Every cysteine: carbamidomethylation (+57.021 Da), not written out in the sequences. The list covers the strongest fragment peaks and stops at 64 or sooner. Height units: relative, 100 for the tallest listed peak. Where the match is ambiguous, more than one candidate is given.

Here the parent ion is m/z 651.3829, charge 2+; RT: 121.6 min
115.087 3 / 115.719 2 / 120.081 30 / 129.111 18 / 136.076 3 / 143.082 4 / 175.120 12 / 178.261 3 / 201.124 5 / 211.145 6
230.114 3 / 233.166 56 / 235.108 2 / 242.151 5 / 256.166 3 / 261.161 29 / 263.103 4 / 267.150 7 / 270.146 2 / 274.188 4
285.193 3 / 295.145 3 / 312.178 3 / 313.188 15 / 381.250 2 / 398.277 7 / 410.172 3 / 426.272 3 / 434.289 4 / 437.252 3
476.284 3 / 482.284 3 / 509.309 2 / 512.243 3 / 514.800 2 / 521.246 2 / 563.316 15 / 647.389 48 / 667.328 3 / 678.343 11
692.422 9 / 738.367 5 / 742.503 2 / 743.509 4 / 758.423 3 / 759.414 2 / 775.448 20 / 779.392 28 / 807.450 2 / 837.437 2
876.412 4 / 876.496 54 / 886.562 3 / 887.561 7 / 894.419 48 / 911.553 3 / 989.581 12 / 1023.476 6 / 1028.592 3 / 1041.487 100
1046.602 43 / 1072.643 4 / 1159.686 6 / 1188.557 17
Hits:
1. AALGLTQPLYVR - secure, 99%
PTMs: none
Precursor error: +0.7 ppm
Share of listed intensity explained: 35%
Bonds covered: 9 of 11
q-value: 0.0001
Organism: Rhizobium etli
Labelled peaks: 876.496 is y7; 647.389 is y5; 1046.602 is y9; 775.448 is y6; 313.188 is b4; 989.581 is y8; 175.120 is y1; 398.277 is a5; 1159.686 is y10; 242.151 is int. ALG; 143.082 is b2; 274.188 is y2; 256.166 is b3; 758.423 is y6-NH3; 437.252 is y3; 115.087 is a2; 426.272 is b5; 285.193 is a4; 136.076 is Imm-Y; 509.309 is b6-H2O; 514.800 is y9-H2O++
Apparently also in the isolation window: IFFDTDSTSIR [z=2] - 261.161 is b2; 476.284 is y4; 563.316 is y5; 678.343 is y6; 779.392 is y7; 894.419 is y8; 1041.487 is y9; 1188.557 is y10

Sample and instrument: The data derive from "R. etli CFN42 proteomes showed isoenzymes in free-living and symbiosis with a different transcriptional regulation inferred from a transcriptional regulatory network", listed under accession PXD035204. The sample comes from Rhizobium etli CFN 42. Experimental condition: strain: CFN42; material: free-living cells; setting: free-living culture; time: 6 h growth; medium: minimal medium with ammonium chloride and succinate. Proteins were proteolysed with trypsin. How were the spectra acquired? On LTQ, using HCD.